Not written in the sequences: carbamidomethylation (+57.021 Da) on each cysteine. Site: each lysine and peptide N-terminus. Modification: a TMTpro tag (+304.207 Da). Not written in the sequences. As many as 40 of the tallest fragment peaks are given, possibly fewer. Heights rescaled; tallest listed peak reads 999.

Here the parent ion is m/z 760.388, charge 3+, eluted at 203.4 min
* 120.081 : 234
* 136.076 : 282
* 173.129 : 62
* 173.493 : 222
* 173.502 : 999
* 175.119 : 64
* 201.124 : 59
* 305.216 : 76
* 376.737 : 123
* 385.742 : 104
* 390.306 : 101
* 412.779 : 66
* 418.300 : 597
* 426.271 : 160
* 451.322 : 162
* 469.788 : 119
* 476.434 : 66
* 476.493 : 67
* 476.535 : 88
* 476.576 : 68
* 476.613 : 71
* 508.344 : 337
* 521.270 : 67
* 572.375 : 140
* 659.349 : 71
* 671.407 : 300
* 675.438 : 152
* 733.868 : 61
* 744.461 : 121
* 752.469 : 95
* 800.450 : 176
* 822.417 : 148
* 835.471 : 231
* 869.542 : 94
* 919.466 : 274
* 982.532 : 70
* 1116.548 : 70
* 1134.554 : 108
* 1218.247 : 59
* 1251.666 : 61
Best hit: LSVACFYGGTPYGGQIER [almost certain]
Modified residues: only the fixed ones
Molecular formula: C96[13C]7H156N24[15N]2O30S
Monoisotopic mass: 2278.1377 Da
Matched intensity: 39%
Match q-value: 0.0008
From protein: Nucleolar RNA helicase 2 (Ddx21, Q9JIK5)
Residues: 359-376
Species: Mus musculus
Measured neutral mass: 2278.142 Da
Fragment assignments:
ion	m/z
b1	418.300
imm(Y)	136.076
y8	919.466
imm(F)	120.081
b5	835.471
b4	675.438
y7	822.417
y11	1134.554
a1	390.306
whole tag	305.216
y6	659.349
y11-H2O	1116.548
b6	982.532
y1	175.119
Another precursor seems to contribute: LPGPTVSASYSLEYGK [z=3] - y1 451.322, y2 508.344, b3 572.375, y3 671.407, y4 800.450, b6 869.542

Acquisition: Origin (species): Mus musculus. Cells lysed in 2% SDS/TCEP buffer with protease and phosphatase inhibitors, boiled, clarified; protein digested and analysed by LC-MS/MS on an Orbitrap Fusion, likely isobaric-labelled multiplexes with peptide fractions. Digested with trypsin. Note that the data were acquired on Orbitrap Fusion with HCD fragmentation.